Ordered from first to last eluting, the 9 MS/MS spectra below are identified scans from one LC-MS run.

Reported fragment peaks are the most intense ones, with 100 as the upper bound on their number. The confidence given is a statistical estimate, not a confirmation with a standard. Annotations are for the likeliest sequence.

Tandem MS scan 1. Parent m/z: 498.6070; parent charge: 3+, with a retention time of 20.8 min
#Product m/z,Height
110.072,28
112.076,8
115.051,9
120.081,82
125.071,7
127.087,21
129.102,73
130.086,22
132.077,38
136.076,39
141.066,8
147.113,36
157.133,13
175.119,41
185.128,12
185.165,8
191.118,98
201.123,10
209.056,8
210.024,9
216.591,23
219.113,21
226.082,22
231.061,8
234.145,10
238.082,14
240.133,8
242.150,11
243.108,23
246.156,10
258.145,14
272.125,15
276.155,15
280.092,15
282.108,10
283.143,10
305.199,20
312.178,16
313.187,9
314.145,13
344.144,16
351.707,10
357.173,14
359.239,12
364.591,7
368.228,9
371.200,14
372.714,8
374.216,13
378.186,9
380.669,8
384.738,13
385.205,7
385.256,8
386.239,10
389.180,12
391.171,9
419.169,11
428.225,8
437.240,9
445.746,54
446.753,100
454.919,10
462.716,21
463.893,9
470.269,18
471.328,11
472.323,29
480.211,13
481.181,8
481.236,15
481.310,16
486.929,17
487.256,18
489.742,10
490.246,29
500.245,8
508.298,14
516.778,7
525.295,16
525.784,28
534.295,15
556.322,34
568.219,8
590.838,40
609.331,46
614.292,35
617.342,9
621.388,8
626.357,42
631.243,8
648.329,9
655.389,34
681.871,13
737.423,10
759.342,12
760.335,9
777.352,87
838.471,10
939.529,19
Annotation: 147.113 = y1 +K, 276.155 = y2 +E, 609.331 = y5 +PHV, 737.423 = y6 +K, 838.471 = y7 +T, 939.529 = y8 +T, 470.269 = y8^2, 534.295 = y9^2 +Q, 590.838 = y10^2 +L, 626.357 = y11^2 +A, 243.108 = b2 +NQ, 314.145 = b3 +A, 129.102 = y1-H2O, 130.086 = y1-NH3, 258.145 = y2-H2O, 525.295 = y9-H2O^2, 525.784 = y9-NH3^2, 617.342 = y11-H2O^2, 681.871 = y12-NH3^2, 226.082 = b2-NH3, 313.187 = internal-QAL, 110.072 = imm. H
Peptide: NQALQTTKPHVEK 0.99
Molecular formula: C64H108N20O21
Intensity explained: 27%

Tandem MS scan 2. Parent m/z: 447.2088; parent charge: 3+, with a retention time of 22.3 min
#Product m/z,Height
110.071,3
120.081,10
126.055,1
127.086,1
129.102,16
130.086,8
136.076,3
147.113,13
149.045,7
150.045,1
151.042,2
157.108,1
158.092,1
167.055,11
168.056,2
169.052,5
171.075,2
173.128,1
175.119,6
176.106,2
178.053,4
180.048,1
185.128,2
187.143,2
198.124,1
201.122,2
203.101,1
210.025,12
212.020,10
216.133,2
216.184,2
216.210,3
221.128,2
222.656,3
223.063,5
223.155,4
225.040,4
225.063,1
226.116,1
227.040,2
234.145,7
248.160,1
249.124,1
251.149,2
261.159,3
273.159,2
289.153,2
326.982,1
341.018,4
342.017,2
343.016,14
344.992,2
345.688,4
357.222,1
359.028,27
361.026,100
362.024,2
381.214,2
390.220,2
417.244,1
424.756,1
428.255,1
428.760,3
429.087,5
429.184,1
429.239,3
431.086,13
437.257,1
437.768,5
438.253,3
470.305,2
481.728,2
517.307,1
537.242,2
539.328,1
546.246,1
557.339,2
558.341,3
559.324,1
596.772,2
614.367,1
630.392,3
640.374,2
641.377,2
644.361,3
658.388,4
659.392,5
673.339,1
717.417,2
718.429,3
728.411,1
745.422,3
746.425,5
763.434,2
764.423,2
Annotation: 175.119 = y1 +R, 517.307 = y4 +KVD, 481.728 = y8^2, 546.246 = y9^2 +E, 596.772 = y10^2 +T, 249.124 = b2 +FT, 157.108 = y1-H2O, 158.092 = y1-NH3, 537.242 = y9-H2O^2, 221.128 = a2, 120.081 = imm. F
Peptide: FTENDSEKVDR 0.90
Molecular formula: C55H86N16O23
Intensity explained: 7%
Probably co-isolated: RLSLSTSK, 2+, precursor 446.27. Ions: 147.113 = y1, 234.145 = y2, 357.222 = b3, 470.305 = b4, 557.339 = b5, 658.388 = b6

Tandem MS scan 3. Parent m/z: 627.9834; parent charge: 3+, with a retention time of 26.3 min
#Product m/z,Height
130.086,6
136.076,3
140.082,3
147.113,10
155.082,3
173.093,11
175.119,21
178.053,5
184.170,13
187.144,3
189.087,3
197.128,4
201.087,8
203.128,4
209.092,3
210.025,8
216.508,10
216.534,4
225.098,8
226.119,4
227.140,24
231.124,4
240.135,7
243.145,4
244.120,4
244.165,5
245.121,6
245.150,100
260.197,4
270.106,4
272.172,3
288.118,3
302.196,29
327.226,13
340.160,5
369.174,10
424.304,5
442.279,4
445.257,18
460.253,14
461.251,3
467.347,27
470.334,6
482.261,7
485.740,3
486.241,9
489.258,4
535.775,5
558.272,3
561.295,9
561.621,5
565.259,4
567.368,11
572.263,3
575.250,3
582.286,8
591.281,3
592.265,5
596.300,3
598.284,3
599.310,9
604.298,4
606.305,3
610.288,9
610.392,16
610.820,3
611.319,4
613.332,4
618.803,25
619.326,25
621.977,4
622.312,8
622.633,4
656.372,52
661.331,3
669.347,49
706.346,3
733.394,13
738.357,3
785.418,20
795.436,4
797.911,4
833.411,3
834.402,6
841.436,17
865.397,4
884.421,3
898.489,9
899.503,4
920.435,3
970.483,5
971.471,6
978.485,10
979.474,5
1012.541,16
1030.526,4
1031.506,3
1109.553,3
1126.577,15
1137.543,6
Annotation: 175.119 = y1 +R, 970.483 = y8, 485.740 = y8^2, 1126.577 = y9 +R, 669.347 = y11^2 +PN, 733.394 = y12^2 +K, 797.911 = y13^2 +E, 841.436 = y14^2 +S, 604.298 = y15^3 +E, 201.087 = b2 +AE, 288.118 = b3 +S, 582.286 = b11^2, 1109.553 = y9-NH3, 270.106 = b3-H2O, 173.093 = a2, 621.977 = precursor-H2O^3, 622.312 = precursor-NH3^3, 136.076 = imm. Y
Peptide: AESEKPNRPPGFYPHR 0.99
Molecular formula: C84H124N26O24
Intensity explained: 20%
Probably co-isolated: KNNLEPVPSTR, 2+, precursor 627.84. Ions: 243.145 = b2, 599.310 = b5, 656.372 = y6, 785.418 = y7, 795.436 = b7, 1012.541 = y9

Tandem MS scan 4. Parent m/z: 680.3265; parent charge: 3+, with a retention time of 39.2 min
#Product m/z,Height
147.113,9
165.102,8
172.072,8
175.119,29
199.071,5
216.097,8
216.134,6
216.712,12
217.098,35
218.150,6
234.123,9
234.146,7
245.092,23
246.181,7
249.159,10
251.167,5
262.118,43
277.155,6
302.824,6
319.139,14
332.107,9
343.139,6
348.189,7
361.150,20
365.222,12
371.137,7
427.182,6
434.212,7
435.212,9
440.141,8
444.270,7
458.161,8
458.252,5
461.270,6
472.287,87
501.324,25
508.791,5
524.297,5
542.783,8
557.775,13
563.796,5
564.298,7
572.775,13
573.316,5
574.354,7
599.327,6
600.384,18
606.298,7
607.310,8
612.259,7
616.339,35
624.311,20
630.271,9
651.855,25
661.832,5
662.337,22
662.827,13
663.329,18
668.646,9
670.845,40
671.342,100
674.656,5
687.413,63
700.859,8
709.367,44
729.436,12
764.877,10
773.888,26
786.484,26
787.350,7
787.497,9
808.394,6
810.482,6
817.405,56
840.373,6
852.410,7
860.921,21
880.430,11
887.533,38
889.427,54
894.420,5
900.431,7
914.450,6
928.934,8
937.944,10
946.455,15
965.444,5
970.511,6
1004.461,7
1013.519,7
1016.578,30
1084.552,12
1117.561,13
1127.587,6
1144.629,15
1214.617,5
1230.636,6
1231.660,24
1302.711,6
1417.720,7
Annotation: 175.119 = y1 +R, 472.287 = y4 +PSL, 600.384 = y5 +K, 687.413 = y6 +S, 786.484 = y7 +V, 887.533 = y8 +T, 444.270 = y8^2, 1016.578 = y9 +E, 508.791 = y9^2, 1144.629 = y10 +Q, 1231.660 = y11 +S, 616.339 = y11^2, 1302.711 = y12 +A, 651.855 = y12^2, 1417.720 = y13 +D, 709.367 = y13^2, 773.888 = y14^2 +E, 817.405 = y15^2 +S, 860.921 = y16^2 +S, 889.427 = y17^2 +G, 946.455 = y18^2 +N, 262.118 = b2 +FN, 319.139 = b3 +G, 1127.587 = y10-NH3, 564.298 = y10-NH3^2, 700.859 = y13-NH3^2, 764.877 = y14-H2O^2, 808.394 = y15-H2O^2, 852.410 = y16-NH3^2, 880.430 = y17-H2O^2, 937.944 = y18-NH3^2, 245.092 = b2-NH3, 234.123 = a2, 674.656 = precursor-NH3^3, 172.072 = internal-NG, 216.097 = internal-SQ, 216.134 = internal-SK, 332.107 = internal-SED
Peptide: FNGSSEDASQETVSKPSLR 0.99
Molecular formula: C84H135N25O34
Intensity explained: 54%

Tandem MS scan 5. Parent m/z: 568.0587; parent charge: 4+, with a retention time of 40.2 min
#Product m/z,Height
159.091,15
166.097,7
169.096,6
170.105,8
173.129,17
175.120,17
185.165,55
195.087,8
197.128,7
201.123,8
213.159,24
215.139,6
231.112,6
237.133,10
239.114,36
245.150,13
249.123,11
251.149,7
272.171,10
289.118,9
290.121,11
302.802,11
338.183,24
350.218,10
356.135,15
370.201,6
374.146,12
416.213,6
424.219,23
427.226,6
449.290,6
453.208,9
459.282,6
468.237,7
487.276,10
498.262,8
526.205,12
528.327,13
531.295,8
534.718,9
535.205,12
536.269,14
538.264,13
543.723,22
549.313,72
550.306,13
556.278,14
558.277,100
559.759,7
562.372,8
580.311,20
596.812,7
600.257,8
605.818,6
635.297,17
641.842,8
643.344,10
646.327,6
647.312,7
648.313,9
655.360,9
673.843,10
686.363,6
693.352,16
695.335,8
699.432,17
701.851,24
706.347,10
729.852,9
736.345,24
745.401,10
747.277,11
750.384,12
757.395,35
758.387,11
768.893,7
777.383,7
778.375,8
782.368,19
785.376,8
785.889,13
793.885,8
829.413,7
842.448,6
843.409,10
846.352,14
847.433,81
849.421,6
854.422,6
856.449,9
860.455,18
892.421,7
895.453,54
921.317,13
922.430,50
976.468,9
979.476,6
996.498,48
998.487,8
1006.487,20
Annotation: 693.352 = y6, 750.384 = y7 +G, 847.433 = y8 +P, 424.219 = y8^2, 976.468 = y9 +E, 701.851 = y13^2, 468.237 = y13^3, 785.889 = y15^2 +PA, 854.422 = y16^2 +H, 686.363 = y19^3 +VHL, 213.159 = b2 +IV, 449.290 = b4 +VH, 562.372 = b5 +L, 699.432 = b6 +H, 350.218 = b6^2, 338.183 = y6-H2O^2, 829.413 = y8-H2O, 777.383 = y15-NH3^2, 185.165 = a2, 427.226 = internal-PSNK, 487.276 = internal-VHLH
Peptide: IVVHLHPAPSNKEPGPFQSSK 0.90
Molecular formula: C103H161N29O29
Intensity explained: 24%
Probably co-isolated: HTLSDLEYR, 2+, precursor 567.28. Ions: 175.120 = y1, 239.114 = b2, 580.311 = y4, 695.335 = y5, 782.368 = y6, 895.453 = y7, 996.498 = y8

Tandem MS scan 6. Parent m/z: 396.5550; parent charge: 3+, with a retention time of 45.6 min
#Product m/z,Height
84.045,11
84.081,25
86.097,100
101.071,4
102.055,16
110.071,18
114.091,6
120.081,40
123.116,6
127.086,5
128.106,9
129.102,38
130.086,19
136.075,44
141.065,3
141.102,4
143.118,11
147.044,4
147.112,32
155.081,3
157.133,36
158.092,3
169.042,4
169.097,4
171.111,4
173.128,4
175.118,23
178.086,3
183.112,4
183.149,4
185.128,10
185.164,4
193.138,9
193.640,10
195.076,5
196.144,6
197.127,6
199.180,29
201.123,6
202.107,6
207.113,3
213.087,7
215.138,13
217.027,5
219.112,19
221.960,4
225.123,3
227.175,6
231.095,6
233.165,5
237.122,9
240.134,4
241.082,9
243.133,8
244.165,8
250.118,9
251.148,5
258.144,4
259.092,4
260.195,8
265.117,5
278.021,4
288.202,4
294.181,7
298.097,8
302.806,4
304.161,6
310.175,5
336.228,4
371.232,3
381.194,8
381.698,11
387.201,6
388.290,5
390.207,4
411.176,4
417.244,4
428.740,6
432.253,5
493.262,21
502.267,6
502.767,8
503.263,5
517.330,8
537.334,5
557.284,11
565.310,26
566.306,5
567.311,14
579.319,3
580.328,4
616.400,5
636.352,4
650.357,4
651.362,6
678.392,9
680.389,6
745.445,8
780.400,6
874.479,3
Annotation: 147.112 = y1 +K, 260.195 = y2 +L, 388.290 = y3 +K, 517.330 = y4 +E, 616.400 = y5 +V, 745.445 = y6 +E, 874.479 = y7 +E, 502.267 = y8^2 +E, 185.128 = b2 +AL, 129.102 = y1-H2O, 130.086 = y1-NH3, 428.740 = y7-H2O^2, 493.262 = y8-H2O^2, 157.133 = a2, 84.045 = imm. E-H2O, 84.081 = imm. K-NH3, 86.097 = imm. L/I, 102.055 = imm. E
Peptide: ALEEEVEKLK 0.99
Molecular formula: C52H90N12O19
Intensity explained: 36%

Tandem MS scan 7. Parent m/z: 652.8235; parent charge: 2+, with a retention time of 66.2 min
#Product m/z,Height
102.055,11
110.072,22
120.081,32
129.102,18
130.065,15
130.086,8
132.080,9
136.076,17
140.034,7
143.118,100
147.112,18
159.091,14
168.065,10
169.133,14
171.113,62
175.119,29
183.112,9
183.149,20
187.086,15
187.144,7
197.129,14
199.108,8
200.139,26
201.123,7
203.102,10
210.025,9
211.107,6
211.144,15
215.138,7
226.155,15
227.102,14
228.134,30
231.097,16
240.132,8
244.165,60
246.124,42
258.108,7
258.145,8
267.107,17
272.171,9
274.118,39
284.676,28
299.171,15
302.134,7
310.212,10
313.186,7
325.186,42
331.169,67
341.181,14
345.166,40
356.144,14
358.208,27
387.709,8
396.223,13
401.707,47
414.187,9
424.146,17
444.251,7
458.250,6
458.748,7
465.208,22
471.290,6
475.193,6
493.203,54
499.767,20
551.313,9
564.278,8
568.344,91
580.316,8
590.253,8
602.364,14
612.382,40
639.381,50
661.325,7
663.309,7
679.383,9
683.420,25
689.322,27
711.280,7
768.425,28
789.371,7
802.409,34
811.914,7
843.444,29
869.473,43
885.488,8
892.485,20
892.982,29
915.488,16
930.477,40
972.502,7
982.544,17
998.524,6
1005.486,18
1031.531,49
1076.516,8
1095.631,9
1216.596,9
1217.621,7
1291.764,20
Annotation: 175.119 = y1 +R, 612.382 = y5, 683.420 = y6 +A, 843.444 = y7 +C(+57.02), 930.477 = y8 +S, 1031.531 = y9 +T, 274.118 = b2 +SW, 246.124 = a2, 159.091 = imm. W
Peptide: SWTSC(+57.02)APLNIR 0.99
Molecular formula: C56H89N17O17S
Intensity explained: 15%

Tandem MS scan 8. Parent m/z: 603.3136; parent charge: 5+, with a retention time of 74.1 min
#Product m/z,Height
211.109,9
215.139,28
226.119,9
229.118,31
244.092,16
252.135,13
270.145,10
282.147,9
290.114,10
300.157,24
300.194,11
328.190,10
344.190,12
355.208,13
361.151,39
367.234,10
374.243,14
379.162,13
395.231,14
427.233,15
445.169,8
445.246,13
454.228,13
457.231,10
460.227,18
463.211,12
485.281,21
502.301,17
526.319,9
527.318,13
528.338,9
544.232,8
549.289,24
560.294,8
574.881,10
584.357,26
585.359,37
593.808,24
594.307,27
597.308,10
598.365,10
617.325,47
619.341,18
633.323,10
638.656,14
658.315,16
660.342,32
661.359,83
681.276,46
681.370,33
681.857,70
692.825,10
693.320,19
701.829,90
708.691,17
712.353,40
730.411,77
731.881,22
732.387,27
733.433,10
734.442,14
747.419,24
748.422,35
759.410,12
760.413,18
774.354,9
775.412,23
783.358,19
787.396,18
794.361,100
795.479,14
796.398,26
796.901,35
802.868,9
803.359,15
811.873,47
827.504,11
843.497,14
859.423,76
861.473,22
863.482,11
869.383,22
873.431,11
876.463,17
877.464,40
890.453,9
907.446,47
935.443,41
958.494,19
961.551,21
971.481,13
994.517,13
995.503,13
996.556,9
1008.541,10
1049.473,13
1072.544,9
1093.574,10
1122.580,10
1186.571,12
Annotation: 374.243 = y4, 502.301 = y5 +Q, 617.325 = y6 +D, 730.411 = y7 +L, 843.497 = y8 +I, 774.354 = y13^2, 229.118 = b2 +EV, 300.157 = b3 +A, 996.556 = b9, 733.433 = b13^2, 300.194 = y3-NH3, 485.281 = y5-NH3, 211.109 = b2-H2O, 282.147 = b3-H2O, 1093.574 = b10-H2O, 995.503 = b17-NH3^2
Peptide: EVATRPLTQDLLKHEDC(+57.02)YILDQGGLK 0.90
Molecular formula: C131H214N36O43S
Intensity explained: 15%

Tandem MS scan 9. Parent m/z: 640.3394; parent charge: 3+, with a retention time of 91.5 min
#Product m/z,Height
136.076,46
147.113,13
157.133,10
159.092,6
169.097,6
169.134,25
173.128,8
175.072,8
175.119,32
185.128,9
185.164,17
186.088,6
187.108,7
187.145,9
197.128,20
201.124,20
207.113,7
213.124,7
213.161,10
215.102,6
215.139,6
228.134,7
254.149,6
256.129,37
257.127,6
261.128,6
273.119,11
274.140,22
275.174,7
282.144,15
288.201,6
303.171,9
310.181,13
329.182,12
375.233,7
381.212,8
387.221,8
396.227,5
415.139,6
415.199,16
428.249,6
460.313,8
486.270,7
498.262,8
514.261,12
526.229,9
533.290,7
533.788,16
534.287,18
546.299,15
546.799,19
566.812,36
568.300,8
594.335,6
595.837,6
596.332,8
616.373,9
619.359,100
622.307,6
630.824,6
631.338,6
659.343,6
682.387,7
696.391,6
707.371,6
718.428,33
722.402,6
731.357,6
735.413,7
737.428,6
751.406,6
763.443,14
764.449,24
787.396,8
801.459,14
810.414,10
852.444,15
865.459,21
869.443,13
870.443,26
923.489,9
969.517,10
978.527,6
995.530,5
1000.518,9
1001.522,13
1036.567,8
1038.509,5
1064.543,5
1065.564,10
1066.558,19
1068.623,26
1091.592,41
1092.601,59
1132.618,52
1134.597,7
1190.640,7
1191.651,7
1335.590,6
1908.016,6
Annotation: 175.119 = y1 +R, 288.201 = y2 +L, 375.233 = y3 +S, 619.359 = y5 +PF, 310.181 = y5^2, 718.428 = y6 +V, 865.459 = y7 +M(+15.99), 978.527 = y8 +L, 1132.618 = y10 +PG, 566.812 = y10^2, 175.072 = b2 +SS, 274.140 = b3 +V, 387.221 = b4 +L, 659.343 = b7 +SGQ, 787.396 = b8 +Q, 801.459 = y7-CH4SO, 1068.623 = y10-CH4SO, 256.129 = b3-H2O, 631.338 = a7, 273.119 = internal-SGQ, 396.227 = internal-QPGL, 415.199 = internal-PGLM(+15.99)
Peptide: SSVLSGQQPGLM(+15.99)VPFSLR 0.99
Molecular formula: C84H139N23O26S
Intensity explained: 35%

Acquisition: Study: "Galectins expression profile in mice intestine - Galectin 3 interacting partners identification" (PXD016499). Sample source (organism): Mus musculus. Conditions of this sample: strain: C57BL/6; material: jejunum enterocytes. Digestion of the proteins employed trypsin. For these spectra the fragmentation method was HCD.